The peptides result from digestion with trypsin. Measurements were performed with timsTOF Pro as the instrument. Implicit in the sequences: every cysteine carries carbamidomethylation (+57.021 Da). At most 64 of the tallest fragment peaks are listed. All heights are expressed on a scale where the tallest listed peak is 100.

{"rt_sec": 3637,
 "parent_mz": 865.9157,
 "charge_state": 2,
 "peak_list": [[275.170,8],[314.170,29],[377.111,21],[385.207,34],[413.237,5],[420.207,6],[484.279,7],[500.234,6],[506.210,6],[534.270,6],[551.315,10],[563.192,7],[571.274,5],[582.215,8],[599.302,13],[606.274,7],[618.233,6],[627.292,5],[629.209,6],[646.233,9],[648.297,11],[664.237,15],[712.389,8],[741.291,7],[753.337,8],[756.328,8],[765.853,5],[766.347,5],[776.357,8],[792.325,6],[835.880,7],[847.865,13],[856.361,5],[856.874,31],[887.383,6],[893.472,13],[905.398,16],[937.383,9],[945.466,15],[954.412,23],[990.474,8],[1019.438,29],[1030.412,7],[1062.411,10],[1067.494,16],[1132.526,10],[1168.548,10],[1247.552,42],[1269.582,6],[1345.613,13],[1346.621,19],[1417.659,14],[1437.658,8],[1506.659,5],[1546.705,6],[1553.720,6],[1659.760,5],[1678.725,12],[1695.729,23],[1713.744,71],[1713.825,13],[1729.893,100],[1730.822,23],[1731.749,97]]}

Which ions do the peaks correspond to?
648.297: y5
776.357: y6 +Q
905.398: y7 +E
1019.438: y8 +N
1132.526: y9 +L
1247.552: y10 +D
1346.621: y11 +V
1417.659: y12 +A
1546.705: y13 +E
314.170: b3 +ALE
385.207: b4 +A
484.279: b5 +V
599.302: b6 +D
712.389: b7 +L
887.383: y7-H2O
1730.822: parent
413.237: int LEAV

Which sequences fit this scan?
ALEAVDLNEQDEWAK
Assignment confidence: confident
Further peaks fit a co-eluting peptide: CDTWTINSFADGESK, charge 2, m/z 865.87; its peaks: b3 377.111, y4 420.207, b4 563.192, y6 606.274, b5 664.237, y7 753.337, y9 954.412, y10 1067.494, y11 1168.548